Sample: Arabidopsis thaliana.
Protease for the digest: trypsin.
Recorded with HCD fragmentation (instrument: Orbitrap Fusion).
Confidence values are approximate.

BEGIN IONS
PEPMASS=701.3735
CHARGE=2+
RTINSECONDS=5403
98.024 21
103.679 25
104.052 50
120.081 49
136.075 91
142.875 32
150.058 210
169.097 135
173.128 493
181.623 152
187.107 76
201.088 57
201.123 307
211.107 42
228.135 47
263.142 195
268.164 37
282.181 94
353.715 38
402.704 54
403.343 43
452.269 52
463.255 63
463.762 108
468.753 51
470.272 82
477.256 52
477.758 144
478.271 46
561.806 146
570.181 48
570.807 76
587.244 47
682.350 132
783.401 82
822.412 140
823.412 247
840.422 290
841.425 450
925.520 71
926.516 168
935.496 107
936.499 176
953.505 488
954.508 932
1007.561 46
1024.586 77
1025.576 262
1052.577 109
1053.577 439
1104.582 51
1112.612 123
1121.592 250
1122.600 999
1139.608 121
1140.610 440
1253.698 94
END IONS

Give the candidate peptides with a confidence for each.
{"EAIRPDTGLVSIM": "secure, 99%"}

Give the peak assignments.
- 150.058: y1
- 263.142: y2
- 201.088: b2
- 470.272: b4
- 682.350: b6
- 783.401: b7
- 840.422: b8
- 953.505: b9
- 477.256: b9++
- 1052.577: b10
- 1139.608: b11
- 822.412: b8-H2O
- 935.496: b9-H2O
- 1121.592: b11-H2O
- 1024.586: a10
- 104.052: immonium M